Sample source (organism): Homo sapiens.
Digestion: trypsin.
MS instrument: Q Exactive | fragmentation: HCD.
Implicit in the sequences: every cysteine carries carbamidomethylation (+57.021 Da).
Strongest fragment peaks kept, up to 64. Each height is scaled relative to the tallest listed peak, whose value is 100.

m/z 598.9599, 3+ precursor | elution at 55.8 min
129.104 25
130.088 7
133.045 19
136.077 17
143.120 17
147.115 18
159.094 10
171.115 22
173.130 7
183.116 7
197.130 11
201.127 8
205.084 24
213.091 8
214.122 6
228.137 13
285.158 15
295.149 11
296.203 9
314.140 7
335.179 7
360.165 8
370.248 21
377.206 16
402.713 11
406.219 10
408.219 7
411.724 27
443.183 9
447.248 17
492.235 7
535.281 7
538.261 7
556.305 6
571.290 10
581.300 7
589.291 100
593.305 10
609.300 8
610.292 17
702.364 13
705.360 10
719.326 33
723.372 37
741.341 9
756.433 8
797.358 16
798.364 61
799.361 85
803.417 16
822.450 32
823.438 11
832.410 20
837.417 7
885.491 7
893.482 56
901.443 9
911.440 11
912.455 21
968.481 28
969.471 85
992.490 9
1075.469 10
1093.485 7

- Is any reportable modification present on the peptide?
  No reportable modification.

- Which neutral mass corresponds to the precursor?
  1793.858 Da = 3 × (m/z − 1.00728).

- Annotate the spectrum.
  147.115	y(1)+ +K
377.206	y(3)+ +TE
492.235	y(4)+ +D
589.291	y(5)+ +P
295.149	y(5)++
702.364	y(6)+ +L
803.417	y(7)+ +T
719.326	b(6)+
360.165	b(6)++
832.410	b(7)+ +I
1093.485	b(9)+ +CT
129.104	y(1)-H2O+
130.088	y(1)-NH3+
1075.469	b(9)-H2O+
314.140	internal PDT
443.183	internal PDTE
133.045	immonium C(cam)

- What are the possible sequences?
  FTFHADICTLPDTEK
Estimated probability: 0.99
Other possibilities: -

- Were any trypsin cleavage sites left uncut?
  None were missed.